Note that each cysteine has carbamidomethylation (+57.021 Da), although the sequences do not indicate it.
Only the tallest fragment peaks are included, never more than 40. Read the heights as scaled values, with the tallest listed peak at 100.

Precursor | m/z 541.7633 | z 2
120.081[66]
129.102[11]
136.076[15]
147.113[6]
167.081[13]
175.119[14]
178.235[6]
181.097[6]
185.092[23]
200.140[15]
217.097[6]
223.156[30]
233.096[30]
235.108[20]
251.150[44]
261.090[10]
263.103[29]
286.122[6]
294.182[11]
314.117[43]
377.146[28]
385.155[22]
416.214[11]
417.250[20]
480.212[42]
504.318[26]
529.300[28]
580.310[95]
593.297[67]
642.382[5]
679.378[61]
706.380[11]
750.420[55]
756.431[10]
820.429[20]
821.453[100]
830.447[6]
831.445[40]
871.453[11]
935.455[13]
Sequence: FDNILGM[+15.9949]EK
Conf.: 0.99
Modifications: oxidation on M7; Calculated monoisotopic mass: 1081.5114 Da; Error: +0.6 ppm; Intensity explained: 35%; Backbone bonds with an ion: 6 of 8; Source protein: NFX1-type zinc finger-containing protein 1-like (LOC113498514, A0A7E5W1E6); Residues whose order the peaks leave open: G6-E8
Assignments: y(1) (147.11); y(4) (480.21); y(5) (593.30); y(6) (706.38); y(7) (820.43); y(8) (935.46); b(2) (263.10); b(3) (377.15); y(1)-H2O (129.10); y(4)-CH4SO (416.21); y(5)-CH4SO (529.30); y(6)-CH4SO (642.38); y(7)-CH4SO (756.43); y(8)-CH4SO (871.45); a(2) (235.11); imm. F (120.08)

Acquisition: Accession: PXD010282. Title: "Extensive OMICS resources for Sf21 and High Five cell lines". Species in the dataset: Spodoptera frugiperda and Trichoplusia ni. Recorded for this sample: strain: High Five; material: cells; extract: tryptic peptides, high pH reversed-phase prefractionated; method: MaxQuant Andromeda peak list, HCD FTMS. Protease: trypsin. These are deconvoluted peaks, so an ion of higher charge, the precursor included, can appear at its 1+ m/z.